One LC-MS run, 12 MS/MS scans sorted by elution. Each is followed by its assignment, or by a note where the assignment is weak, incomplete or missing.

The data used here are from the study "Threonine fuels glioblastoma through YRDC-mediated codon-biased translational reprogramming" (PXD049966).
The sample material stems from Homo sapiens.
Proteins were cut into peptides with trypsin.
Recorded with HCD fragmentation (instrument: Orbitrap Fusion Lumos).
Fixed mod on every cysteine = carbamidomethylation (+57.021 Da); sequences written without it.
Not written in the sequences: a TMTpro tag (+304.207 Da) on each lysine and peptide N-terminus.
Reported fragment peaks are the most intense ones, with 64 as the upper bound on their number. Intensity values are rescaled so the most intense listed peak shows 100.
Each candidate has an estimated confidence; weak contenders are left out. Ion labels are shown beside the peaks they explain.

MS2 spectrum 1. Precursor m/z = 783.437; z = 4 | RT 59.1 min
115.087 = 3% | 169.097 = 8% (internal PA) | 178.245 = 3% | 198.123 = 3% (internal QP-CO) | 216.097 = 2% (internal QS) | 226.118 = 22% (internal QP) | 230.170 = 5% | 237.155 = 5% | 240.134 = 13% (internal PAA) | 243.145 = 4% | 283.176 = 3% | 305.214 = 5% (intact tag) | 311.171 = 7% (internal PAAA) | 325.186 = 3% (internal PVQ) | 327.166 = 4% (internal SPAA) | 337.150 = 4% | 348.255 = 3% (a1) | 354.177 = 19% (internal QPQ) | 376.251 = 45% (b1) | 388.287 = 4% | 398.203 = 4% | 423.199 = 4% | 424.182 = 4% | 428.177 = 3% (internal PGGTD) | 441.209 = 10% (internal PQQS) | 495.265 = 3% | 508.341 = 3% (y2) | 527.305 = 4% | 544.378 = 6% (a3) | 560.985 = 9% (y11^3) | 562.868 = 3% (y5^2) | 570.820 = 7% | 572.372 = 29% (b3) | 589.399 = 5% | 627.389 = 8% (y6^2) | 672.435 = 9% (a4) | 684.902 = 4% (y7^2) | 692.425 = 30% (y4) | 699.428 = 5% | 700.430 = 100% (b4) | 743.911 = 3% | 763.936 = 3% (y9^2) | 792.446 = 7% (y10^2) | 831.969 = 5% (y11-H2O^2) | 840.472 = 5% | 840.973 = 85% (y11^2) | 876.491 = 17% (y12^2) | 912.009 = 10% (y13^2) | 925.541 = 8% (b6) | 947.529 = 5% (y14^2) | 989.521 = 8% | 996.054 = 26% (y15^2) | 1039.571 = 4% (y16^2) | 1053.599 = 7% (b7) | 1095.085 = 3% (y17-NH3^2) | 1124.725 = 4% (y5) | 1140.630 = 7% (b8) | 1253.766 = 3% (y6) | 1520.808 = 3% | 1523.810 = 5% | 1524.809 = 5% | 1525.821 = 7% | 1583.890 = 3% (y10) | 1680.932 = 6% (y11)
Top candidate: APVQPQQSPAAAPGGTDEKPSGK, probability 99%
Bond coverage: 17 of 22

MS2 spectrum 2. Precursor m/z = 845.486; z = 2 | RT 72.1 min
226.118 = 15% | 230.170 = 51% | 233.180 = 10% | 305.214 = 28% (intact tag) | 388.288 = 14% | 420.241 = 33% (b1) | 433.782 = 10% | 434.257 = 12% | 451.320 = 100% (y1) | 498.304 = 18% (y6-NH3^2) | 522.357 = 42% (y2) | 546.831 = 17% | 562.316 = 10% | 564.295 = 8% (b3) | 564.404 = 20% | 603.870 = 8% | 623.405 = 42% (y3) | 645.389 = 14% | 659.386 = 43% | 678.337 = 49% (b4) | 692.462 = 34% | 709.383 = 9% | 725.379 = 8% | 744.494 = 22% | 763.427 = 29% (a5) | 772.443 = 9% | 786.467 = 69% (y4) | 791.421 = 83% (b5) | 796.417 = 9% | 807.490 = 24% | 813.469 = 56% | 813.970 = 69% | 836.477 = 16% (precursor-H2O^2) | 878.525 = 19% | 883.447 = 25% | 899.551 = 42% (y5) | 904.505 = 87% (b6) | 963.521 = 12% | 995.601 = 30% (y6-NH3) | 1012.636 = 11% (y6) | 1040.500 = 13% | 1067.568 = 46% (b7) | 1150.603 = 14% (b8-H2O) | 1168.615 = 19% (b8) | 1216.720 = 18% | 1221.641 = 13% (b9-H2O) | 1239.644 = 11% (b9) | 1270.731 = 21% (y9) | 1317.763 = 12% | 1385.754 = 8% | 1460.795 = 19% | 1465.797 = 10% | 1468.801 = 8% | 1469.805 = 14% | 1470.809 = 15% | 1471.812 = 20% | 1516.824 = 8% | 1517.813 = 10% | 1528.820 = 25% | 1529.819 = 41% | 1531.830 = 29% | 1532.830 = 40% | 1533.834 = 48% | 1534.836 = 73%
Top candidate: DGSNIIYTAK, probability 99%
Bond coverage: 8 of 9

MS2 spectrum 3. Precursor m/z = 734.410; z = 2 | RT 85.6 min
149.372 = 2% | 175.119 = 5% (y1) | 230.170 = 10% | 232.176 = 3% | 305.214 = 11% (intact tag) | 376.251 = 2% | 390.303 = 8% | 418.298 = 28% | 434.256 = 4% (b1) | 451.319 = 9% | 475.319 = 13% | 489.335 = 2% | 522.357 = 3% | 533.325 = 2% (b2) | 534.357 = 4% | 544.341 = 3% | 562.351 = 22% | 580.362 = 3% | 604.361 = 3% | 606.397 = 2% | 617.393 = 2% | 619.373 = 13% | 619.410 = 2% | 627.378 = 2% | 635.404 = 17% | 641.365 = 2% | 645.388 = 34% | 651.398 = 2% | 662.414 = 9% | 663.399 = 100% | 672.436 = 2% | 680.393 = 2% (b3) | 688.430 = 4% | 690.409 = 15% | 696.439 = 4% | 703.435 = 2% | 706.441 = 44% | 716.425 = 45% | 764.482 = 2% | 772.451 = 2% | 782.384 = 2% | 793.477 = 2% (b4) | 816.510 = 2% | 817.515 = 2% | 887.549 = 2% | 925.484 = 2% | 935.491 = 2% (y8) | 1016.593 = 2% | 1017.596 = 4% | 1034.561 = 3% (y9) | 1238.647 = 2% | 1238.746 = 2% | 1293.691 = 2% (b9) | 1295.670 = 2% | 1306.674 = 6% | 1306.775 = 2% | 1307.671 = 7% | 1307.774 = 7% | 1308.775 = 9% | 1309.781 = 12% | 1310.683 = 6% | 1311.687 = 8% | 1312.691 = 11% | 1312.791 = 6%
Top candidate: EVFLGTLNDR, probability 75%; EVHM[Oxidation]AEK, probability 5%

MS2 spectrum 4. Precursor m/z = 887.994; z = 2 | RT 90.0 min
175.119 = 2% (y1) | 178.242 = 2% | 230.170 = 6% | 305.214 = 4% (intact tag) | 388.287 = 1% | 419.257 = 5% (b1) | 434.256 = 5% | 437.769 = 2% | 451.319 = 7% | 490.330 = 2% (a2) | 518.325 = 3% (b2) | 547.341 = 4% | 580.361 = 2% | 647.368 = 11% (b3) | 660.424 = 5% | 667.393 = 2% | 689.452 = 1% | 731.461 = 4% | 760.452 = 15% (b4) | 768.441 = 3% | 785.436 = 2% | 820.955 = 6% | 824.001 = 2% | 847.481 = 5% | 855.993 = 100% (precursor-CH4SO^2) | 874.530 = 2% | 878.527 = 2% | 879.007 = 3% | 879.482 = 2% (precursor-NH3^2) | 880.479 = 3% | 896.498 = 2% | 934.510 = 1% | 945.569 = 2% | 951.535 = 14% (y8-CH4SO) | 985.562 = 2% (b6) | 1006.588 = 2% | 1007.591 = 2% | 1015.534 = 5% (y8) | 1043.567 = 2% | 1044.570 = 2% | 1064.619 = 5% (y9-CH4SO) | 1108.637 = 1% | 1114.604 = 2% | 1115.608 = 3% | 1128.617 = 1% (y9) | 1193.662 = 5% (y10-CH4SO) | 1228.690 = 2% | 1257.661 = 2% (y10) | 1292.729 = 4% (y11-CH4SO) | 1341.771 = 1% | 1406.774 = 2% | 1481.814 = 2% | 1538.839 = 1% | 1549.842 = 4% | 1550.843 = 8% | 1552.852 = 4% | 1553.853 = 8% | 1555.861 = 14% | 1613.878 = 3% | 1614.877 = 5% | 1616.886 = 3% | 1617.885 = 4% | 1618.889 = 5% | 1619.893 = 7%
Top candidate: NVEIPQLNQLM[Oxidation]R, probability 90%
Bond coverage: 6 of 11
Likely interfering peptide: ELLAFQTSEK (2+, m/z 887.52): 451.319 [y1] | 547.341 [b2] | 580.361 [y2] | 660.424 [b3] | 667.393 [y3] | 731.461 [b4] | 768.441 [y4] | 878.527 [b5] | 896.498 [y5] | 1006.588 [b6] | 1043.567 [y6] | 1114.604 [y7]

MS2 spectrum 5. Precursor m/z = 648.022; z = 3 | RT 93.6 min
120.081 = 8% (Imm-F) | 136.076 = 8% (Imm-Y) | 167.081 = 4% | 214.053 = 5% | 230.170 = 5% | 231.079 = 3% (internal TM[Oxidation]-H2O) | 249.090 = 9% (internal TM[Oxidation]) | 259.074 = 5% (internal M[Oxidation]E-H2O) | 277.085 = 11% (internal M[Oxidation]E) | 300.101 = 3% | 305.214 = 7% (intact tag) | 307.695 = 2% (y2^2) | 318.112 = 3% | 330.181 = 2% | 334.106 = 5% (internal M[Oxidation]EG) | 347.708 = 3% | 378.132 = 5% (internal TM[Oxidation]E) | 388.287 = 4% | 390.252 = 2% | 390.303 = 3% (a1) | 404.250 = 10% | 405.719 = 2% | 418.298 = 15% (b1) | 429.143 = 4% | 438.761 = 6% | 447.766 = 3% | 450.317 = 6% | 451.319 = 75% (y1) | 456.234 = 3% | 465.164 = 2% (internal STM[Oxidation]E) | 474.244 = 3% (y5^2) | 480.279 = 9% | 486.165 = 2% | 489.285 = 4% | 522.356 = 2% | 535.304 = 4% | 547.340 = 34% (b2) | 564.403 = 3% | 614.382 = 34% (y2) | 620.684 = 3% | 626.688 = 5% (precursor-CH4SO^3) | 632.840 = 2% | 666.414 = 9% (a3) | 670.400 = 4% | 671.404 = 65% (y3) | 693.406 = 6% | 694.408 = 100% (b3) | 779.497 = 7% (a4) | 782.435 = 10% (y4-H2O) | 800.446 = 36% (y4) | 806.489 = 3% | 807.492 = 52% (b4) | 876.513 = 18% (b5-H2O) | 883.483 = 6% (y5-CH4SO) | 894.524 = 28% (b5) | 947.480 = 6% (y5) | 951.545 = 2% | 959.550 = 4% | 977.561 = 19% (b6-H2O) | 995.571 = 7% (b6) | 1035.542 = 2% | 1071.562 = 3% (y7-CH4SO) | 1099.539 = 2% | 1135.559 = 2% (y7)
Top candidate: IEFISTM[Oxidation]EGYK, probability 99%
Bond coverage: 10 of 10

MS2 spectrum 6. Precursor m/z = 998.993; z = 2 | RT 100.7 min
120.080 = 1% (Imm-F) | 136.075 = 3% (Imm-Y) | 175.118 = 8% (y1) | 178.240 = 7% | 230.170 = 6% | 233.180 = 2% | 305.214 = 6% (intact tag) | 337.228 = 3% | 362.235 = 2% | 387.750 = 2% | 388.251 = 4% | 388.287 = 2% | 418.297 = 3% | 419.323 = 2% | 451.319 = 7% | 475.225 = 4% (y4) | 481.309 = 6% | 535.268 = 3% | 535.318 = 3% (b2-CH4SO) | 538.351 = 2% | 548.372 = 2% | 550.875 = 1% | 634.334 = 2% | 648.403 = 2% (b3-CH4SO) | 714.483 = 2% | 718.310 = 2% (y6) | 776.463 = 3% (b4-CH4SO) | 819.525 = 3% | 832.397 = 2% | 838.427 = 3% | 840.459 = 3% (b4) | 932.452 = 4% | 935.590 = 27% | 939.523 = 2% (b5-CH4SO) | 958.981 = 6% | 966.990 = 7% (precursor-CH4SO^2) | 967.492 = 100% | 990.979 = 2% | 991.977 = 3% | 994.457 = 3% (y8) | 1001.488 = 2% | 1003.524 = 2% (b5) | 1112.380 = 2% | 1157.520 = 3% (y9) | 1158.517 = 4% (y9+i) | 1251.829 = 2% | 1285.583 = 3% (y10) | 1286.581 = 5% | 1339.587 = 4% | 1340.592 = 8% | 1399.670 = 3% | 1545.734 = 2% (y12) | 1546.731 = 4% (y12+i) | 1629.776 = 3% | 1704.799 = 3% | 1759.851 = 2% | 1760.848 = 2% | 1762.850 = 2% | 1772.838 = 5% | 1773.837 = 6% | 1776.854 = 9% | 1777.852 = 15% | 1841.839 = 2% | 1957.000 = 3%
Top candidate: M[Oxidation]FLQYYLNEQGDR, probability 90%
Bond coverage: 7 of 12
Likely interfering peptide: DDVFGYPQQFEDKPALSK (3+, m/z 999.54): 451.319 [y1] | 535.268 [b2] | 538.351 [y2] | 634.334 [b3] | 819.525 [y5] | 838.427 [b5] | 1001.488 [b6] | 1251.829 [y6]

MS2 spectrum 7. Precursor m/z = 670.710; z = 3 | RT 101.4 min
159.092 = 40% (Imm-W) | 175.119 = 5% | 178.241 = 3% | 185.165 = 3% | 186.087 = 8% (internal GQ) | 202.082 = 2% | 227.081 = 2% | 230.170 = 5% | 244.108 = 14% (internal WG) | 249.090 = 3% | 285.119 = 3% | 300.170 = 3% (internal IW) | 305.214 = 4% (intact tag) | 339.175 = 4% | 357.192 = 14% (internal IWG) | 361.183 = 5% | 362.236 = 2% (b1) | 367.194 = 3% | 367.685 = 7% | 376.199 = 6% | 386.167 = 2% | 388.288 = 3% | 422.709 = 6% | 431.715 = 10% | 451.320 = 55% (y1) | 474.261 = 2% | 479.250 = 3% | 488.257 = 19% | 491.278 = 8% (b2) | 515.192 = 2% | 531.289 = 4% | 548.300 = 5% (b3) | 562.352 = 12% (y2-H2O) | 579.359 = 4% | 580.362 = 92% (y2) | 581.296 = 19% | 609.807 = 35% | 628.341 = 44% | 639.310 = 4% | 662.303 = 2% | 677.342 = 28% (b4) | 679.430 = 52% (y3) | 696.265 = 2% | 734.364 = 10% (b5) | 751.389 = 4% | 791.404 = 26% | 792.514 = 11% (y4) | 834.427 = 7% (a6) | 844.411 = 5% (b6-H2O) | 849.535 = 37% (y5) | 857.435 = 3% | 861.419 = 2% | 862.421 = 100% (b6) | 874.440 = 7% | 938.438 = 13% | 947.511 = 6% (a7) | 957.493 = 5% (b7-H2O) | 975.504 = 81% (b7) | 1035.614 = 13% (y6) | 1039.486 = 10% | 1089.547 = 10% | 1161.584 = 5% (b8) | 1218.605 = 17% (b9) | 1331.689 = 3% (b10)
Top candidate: GEGEGQIWGLVEK, probability 99%
Bond coverage: 12 of 12

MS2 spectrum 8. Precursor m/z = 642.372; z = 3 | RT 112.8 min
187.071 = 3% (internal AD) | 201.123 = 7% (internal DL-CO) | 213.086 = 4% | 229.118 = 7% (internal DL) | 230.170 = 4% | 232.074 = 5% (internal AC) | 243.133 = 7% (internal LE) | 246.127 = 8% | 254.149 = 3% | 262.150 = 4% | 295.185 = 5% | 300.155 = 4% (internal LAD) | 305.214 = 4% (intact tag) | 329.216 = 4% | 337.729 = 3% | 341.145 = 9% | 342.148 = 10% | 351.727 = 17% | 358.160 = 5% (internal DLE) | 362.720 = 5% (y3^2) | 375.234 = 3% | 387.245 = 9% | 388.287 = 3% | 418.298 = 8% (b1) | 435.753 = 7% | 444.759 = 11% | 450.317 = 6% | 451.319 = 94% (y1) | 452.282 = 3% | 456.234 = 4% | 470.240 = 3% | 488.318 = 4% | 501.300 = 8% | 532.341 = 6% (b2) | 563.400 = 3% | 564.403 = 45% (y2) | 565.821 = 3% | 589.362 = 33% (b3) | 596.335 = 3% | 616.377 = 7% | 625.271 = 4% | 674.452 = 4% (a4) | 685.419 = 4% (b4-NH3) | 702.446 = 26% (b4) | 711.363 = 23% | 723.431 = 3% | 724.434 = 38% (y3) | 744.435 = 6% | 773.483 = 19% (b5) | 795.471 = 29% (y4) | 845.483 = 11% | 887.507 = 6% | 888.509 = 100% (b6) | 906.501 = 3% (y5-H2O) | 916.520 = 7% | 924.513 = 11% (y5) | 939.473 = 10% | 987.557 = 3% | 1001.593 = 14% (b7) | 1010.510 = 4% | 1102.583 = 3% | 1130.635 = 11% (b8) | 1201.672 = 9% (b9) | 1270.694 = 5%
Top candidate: LNGLADLEACIK, probability 99%
Bond coverage: 11 of 11

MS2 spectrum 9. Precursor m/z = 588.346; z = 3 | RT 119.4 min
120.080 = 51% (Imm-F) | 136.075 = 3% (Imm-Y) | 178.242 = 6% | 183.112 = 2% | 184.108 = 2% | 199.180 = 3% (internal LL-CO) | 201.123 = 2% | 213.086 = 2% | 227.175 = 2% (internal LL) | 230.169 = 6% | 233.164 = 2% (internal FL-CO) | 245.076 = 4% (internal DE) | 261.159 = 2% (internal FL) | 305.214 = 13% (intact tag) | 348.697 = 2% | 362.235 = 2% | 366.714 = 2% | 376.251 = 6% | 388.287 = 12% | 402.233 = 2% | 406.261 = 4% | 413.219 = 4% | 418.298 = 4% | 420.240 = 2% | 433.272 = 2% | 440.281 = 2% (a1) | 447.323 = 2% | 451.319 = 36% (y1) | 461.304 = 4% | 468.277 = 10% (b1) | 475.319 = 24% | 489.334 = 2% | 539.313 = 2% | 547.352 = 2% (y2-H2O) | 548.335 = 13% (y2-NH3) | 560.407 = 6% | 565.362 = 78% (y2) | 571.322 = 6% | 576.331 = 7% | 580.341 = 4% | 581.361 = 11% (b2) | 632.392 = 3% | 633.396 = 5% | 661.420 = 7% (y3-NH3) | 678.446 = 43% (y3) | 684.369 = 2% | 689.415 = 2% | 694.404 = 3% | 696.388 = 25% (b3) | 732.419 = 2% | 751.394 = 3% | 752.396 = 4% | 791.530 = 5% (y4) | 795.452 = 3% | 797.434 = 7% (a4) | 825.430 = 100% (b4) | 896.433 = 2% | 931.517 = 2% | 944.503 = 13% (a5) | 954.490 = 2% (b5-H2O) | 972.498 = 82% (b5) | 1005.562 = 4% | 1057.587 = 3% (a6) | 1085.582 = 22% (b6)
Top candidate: YLDEFLLNK, probability 99%
Bond coverage: 8 of 8

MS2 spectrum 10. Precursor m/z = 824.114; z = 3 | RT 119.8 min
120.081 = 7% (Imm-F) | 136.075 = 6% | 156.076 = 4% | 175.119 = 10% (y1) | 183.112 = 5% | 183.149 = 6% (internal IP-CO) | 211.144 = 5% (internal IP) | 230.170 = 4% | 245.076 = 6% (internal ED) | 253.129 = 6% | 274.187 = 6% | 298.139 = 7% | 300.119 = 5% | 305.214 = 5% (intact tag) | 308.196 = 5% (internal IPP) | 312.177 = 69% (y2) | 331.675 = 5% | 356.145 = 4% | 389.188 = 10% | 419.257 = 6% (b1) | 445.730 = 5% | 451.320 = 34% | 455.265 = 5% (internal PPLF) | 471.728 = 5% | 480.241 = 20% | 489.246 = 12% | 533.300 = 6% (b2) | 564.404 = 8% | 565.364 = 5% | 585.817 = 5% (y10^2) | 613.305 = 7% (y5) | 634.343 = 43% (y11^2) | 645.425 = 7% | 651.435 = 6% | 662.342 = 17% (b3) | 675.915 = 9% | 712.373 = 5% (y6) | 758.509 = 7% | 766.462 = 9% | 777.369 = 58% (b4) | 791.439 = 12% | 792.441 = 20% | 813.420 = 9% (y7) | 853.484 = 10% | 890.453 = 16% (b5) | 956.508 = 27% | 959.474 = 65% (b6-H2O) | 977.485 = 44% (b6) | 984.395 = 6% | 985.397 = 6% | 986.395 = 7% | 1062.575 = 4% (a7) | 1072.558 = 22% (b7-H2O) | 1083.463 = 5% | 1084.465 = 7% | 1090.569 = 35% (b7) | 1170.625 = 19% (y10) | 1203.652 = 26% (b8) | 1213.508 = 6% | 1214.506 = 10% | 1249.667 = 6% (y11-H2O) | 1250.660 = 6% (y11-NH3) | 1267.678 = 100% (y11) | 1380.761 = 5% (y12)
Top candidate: NNEDISIIPPLFTVSVDHR, probability 99%
Bond coverage: 14 of 18

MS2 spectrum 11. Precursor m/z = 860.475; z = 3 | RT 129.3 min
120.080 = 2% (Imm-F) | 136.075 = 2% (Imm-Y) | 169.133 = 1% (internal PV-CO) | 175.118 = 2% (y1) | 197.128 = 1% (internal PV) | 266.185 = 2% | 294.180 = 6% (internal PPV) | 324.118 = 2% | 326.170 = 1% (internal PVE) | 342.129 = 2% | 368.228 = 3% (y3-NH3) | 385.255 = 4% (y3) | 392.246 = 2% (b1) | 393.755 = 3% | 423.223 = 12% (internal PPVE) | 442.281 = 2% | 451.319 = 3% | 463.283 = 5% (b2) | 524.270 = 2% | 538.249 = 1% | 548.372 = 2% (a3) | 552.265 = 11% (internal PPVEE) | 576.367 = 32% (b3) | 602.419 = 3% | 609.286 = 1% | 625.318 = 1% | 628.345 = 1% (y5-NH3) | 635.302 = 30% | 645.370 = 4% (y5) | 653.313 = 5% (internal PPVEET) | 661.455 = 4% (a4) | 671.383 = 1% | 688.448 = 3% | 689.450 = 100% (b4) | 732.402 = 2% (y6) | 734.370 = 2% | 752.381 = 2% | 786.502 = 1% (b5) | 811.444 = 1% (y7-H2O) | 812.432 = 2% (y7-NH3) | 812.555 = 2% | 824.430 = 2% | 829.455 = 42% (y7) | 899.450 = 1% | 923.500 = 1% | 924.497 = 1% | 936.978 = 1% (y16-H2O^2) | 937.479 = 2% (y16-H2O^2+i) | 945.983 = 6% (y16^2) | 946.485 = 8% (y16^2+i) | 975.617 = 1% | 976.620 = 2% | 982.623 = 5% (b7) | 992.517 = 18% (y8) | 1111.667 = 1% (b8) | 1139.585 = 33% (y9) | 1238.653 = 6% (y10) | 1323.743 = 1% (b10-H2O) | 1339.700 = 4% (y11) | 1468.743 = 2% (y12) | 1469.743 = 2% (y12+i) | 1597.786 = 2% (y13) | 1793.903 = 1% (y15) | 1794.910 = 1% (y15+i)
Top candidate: SALIPPVEETVFYPSPYPIR, probability 99%
Bond coverage: 16 of 19

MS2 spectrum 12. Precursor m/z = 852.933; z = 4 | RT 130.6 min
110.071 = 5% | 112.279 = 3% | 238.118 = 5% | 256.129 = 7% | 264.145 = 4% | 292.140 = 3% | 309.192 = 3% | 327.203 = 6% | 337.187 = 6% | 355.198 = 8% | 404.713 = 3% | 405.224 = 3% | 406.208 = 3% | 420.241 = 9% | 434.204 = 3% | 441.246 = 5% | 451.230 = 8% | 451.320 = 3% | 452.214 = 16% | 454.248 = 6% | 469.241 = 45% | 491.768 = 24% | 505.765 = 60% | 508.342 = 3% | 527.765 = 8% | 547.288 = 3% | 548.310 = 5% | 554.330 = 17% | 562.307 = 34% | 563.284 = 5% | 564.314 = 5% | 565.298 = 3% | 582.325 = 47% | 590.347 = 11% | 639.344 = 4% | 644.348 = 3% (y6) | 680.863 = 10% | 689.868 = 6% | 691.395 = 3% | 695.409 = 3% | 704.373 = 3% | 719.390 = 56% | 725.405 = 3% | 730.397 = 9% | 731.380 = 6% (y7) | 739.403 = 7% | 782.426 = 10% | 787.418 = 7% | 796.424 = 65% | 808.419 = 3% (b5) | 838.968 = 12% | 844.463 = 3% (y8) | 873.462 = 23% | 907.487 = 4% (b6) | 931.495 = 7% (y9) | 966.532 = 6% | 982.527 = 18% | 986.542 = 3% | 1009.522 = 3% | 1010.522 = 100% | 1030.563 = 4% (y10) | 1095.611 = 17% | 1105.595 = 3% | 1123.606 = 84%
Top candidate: M[Oxidation]GVEAVM[Oxidation]ALLEGTPDTPACVVSLSGNQAVR, probability 90%
Bond coverage: 7 of 29